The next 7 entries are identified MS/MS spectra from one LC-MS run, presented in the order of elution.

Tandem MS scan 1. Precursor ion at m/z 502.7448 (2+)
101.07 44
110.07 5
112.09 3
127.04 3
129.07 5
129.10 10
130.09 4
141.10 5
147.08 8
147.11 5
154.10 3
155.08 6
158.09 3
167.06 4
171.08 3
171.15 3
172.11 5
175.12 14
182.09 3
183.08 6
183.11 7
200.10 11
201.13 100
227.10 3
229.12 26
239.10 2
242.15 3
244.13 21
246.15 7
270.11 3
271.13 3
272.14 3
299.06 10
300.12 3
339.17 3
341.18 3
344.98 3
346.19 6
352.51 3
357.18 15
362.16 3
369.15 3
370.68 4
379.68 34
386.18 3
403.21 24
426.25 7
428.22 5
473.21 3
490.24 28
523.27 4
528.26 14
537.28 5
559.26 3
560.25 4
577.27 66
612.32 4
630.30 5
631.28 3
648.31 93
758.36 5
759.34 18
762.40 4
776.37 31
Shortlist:
  DLQASSGGNR (99%)
Chemical formula: C38H65N15O17
Identified fragments: y1 at 175.12; y3 at 346.19; y4 at 403.21; y5 at 490.24; y6 at 577.27; y7 at 648.31; y8 at 776.37; b2 at 229.12; b3 at 357.18; b4 at 428.22; y1-NH3 at 158.09; y2-NH3 at 272.14; y4-NH3 at 386.18; y5-NH3 at 473.21; y6-H2O at 559.26; y6-NH3 at 560.25; y7-H2O at 630.30; y7-NH3 at 631.28; y8-H2O at 758.36; y8-NH3 at 759.34; y8-H2O++ at 379.68; b3-H2O at 339.17; a2 at 201.13; internal QA-CO at 172.11; internal QA at 200.10; internal LQ at 242.15; immonium Q at 101.07; immonium R-NH3 at 112.09

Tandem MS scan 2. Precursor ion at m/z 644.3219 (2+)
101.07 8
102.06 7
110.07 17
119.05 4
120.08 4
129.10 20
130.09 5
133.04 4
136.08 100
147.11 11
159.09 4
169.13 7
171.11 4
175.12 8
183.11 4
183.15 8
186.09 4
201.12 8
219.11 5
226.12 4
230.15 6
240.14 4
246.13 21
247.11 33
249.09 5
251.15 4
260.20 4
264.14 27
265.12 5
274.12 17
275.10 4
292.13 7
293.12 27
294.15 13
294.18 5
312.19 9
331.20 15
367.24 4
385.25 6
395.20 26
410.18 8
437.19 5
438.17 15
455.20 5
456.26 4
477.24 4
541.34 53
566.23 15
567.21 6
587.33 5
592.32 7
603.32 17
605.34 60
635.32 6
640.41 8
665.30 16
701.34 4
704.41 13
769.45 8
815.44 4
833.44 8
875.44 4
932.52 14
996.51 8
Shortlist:
  QYYEVPITM[Oxidation]K (99%)
Chemical formula: C59H90N12O18S
Identified fragments: y1 at 147.11; y2 at 294.15; y3 at 395.20; y5 at 605.34; y6 at 704.41; y7 at 833.44; y8 at 996.51; b2 at 292.13; b3 at 455.20; y1-H2O at 129.10; y1-NH3 at 130.09; y2-CH4SO at 230.15; y3-CH4SO at 331.20; y5-CH4SO at 541.34; y5-H2O at 587.33; y6-CH4SO at 640.41; y7-CH4SO at 769.45; y7-H2O at 815.44; y8-CH4SO at 932.52; b2-H2O at 274.12; b2-NH3 at 275.10; b3-H2O at 437.19; b3-NH3 at 438.17; b4-H2O at 566.23; b4-NH3 at 567.21; b5-H2O at 665.30; b7-H2O at 875.44; a1 at 101.07; a2 at 264.14; precursor-H2O++ at 635.32; internal TM[Oxidation] at 249.09; internal YE-CO at 265.12; internal YE at 293.12; internal PIT-H2O at 294.18; internal PIT at 312.19; immonium E at 102.06; immonium Y at 136.08

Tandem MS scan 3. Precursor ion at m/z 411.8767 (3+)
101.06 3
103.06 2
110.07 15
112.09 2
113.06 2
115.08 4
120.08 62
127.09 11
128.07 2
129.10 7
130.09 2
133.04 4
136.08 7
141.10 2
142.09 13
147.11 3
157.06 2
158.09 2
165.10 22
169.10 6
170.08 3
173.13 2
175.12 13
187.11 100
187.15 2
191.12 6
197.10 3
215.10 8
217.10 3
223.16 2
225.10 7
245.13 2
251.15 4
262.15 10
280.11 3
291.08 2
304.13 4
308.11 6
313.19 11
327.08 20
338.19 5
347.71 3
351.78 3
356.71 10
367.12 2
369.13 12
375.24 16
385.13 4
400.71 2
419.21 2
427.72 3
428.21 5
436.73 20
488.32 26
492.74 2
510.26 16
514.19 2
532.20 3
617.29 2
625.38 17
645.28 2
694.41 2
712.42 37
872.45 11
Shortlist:
  DVFC[Carbamidomethyl]SHLLSR (99%)
Chemical formula: C53H84N16O16S
Identified fragments: y1 at 175.12; y2 at 262.15; y3 at 375.24; y4 at 488.32; y5 at 625.38; y5++ at 313.19; y6 at 712.42; y6++ at 356.71; y7 at 872.45; y7++ at 436.73; y8++ at 510.26; b2 at 215.10; y1-NH3 at 158.09; y2-NH3 at 245.13; y6-H2O at 694.41; y6-H2O++ at 347.71; y7-H2O++ at 427.72; y7-NH3++ at 428.21; a2 at 187.11; internal SH-CO at 197.10; internal HL-CO at 223.16; internal SH at 225.10; internal HL at 251.15; internal FC[Carbamidomethyl]-CO at 280.11; internal FC[Carbamidomethyl] at 308.11; internal SHL at 338.19; internal C[Carbamidomethyl]SH-H2O at 367.12; internal C[Carbamidomethyl]SH at 385.13; internal FC[Carbamidomethyl]SH at 532.20; immonium H at 110.07; immonium R-NH3 at 112.09; immonium F at 120.08; immonium C(cam) at 133.04

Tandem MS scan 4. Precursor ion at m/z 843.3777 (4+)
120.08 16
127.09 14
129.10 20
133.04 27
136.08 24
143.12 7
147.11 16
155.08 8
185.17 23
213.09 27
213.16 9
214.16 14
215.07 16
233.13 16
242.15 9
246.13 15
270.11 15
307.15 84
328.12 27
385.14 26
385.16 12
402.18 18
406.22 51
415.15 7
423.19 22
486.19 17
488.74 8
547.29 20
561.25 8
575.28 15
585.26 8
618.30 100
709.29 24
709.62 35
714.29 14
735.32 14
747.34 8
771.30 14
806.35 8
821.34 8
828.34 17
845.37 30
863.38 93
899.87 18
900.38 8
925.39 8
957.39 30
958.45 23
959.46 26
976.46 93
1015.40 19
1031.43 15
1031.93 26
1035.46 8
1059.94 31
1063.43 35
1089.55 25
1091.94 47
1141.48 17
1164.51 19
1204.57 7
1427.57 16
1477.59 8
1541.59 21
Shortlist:
  QIC[Carbamidomethyl]PYGSGIIVGPDDSAVDM[Oxidation]DEC[Carbamidomethyl]KEPDVC[Carbamidomethyl]K (99%)
Chemical formula: C139H220N36O53S4
Identified fragments: y1 at 147.11; y2 at 307.15; y3 at 406.22; y5 at 618.30; y6 at 747.34; y8 at 1035.46; y9 at 1164.51; y12 at 1541.59; y12++ at 771.30; y15++ at 899.87; y16++ at 957.39; y18++ at 1063.43; y18+++ at 709.29; y19++ at 1091.94; y20++ at 1141.48; b2 at 242.15; b3 at 402.18; b7 at 806.35; b8 at 863.38; b9 at 976.46; b10 at 1089.55; y1-H2O at 129.10; y16-CH4SO++ at 925.39; y18-CH4SO++ at 1031.43; y19-CH4SO++ at 1059.94; b3-NH3 at 385.16; b8-H2O at 845.37; b9-H2O at 958.45; a2 at 214.16; internal GP-CO at 127.09; internal GP at 155.08; internal IV-CO at 185.17; internal PD at 213.09; internal IV at 213.16; internal GPD at 270.11; internal PDD at 328.12; internal GPDD at 385.14; internal PDDS at 415.15; internal PDDSA at 486.19; internal PYGSGI at 575.28; internal PDDSAV at 585.26; immonium C(cam) at 133.04; immonium Y at 136.08; y18+++ M+1 at 709.62; b9-H2O M+1 at 959.46; y18-CH4SO++ M+1 at 1031.93

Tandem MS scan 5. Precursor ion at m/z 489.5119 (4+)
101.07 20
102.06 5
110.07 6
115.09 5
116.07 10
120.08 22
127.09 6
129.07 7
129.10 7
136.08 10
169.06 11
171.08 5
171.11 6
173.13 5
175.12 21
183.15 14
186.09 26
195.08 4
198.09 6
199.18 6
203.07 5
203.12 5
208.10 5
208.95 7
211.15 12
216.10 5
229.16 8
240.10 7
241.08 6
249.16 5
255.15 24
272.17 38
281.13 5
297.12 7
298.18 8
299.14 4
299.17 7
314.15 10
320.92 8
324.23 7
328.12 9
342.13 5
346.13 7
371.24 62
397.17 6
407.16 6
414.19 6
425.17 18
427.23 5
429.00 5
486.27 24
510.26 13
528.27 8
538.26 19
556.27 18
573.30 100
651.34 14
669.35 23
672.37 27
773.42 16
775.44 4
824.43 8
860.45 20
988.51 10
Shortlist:
  EESPLLIGQQSTVSDVPR (99%)
Chemical formula: C83H139N23O31
Identified fragments: y1 at 175.12; y2 at 272.17; y3 at 371.24; y4 at 486.27; y5 at 573.30; y6 at 672.37; y7 at 773.42; y8 at 860.45; y9 at 988.51; b3 at 346.13; b5 at 556.27; b6 at 669.35; y2-NH3 at 255.15; b2-H2O at 241.08; b3-H2O at 328.12; b4-H2O at 425.17; b5-H2O at 538.26; b6-H2O at 651.34; a1 at 102.06; a5 at 528.27; internal IG at 171.11; internal PL-CO at 183.15; internal GQ at 186.09; internal QS-H2O at 198.09; internal SD at 203.07; internal PL at 211.15; internal QS at 216.10; internal SPL at 298.18; internal IGQ at 299.17; internal GQQ at 314.15; internal PLL at 324.23; internal IGQQ at 427.23; immonium Q at 101.07

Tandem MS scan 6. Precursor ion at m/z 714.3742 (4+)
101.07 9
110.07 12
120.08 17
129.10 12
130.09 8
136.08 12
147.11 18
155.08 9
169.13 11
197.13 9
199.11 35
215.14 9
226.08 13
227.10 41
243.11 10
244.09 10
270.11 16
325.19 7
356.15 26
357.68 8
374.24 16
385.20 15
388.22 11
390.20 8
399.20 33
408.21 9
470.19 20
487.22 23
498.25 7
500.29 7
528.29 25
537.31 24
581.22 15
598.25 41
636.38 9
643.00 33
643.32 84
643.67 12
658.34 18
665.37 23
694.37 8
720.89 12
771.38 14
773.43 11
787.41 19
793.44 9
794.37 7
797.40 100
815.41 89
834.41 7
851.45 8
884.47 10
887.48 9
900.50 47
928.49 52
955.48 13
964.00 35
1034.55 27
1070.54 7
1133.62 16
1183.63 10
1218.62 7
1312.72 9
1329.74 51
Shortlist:
  RQSGVN[Deamidated]ATLPEENQPVVFNHVYNIK (98%)
Chemical formula: C126H196N36O40
Identified fragments: y1 at 147.11; y3 at 374.24; y4 at 537.31; y5 at 636.38; y6 at 773.43; y7 at 887.48; y8 at 1034.55; y9 at 1133.62; y11 at 1329.74; y11++ at 665.37; y16++ at 964.00; y16+++ at 643.00; b5 at 528.29; b6 at 643.32; b7++ at 357.68; b8 at 815.41; b8++ at 408.21; b9 at 928.49; y1-H2O at 129.10; y1-NH3 at 130.09; y11-NH3 at 1312.72; y12-NH3++ at 720.89; y16-NH3++ at 955.48; b8-H2O at 797.40; b8-H2O++ at 399.20; a5 at 500.29; a8 at 787.41; a9 at 900.50; internal PV-CO at 169.13; internal PV at 197.13; internal PE-CO at 199.11; internal TL at 215.14; internal EN-H2O at 226.08; internal PE at 227.10; internal NQ at 243.11; internal EN at 244.09; internal QPV at 325.19; internal PEE at 356.15; internal PEEN at 470.19; internal VFNH at 498.25; internal PEENQ at 598.25; internal PVVFNH at 694.37; immonium Q at 101.07; immonium H at 110.07; immonium F at 120.08; immonium Y at 136.08

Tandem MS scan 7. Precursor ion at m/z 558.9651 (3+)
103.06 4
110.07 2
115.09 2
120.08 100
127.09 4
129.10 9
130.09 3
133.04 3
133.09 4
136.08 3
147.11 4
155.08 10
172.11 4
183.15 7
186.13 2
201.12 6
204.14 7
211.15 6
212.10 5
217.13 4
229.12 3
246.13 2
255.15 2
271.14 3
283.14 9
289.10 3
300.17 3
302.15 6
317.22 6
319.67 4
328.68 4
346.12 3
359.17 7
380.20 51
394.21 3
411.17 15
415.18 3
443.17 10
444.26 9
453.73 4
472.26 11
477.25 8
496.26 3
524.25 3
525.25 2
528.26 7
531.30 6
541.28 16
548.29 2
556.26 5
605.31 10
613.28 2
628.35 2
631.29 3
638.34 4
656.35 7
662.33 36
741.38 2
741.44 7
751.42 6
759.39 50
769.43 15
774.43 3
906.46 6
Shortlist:
  PGFGLSPIFPGGAC[Carbamidomethyl]LGK (99%)
Chemical formula: C78H119N19O20S
Identified fragments: y1 at 147.11; y2 at 204.14; y3 at 317.22; y4 at 477.25; y5 at 548.29; y6 at 605.31; y7 at 662.33; y8 at 759.39; y8++ at 380.20; y9 at 906.46; y9++ at 453.73; b2 at 155.08; b3 at 302.15; b4 at 359.17; b5 at 472.26; b7 at 656.35; b8 at 769.43; y1-H2O at 129.10; y1-NH3 at 130.09; y2-H2O at 186.13; b6-H2O at 541.28; b7-H2O at 638.34; b8-H2O at 751.42; a2 at 127.09; a5 at 444.26; a7 at 628.35; a8 at 741.44; internal PI-CO at 183.15; internal LS at 201.12; internal PI at 211.15; internal PGG at 212.10; internal PGGA at 283.14; internal GAC[Carbamidomethyl] at 289.10; internal GGAC[Carbamidomethyl] at 346.12; internal PGGAC[Carbamidomethyl] at 443.17; internal PGGAC[Carbamidomethyl]L at 556.26; immonium F at 120.08; immonium C(cam) at 133.04

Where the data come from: The biological source of the sample is Homo sapiens. The study compares the protein composition of extracellular matrices deposited in vitro by human bone marrow-derived mesenchymal stem cells, adipose-derived mesenchymal stem cells and neonatal fibroblasts from different donors. Matrices were analysed by multidimensional fractionation and TMT-based quantitative proteomics, and the response of cells grown on these matrices was compared with tissue culture polystyrene. Sample conditions: material: cell-derived extracellular matrix. Digestion was done with trypsin. The experiment used HCD for fragmentation.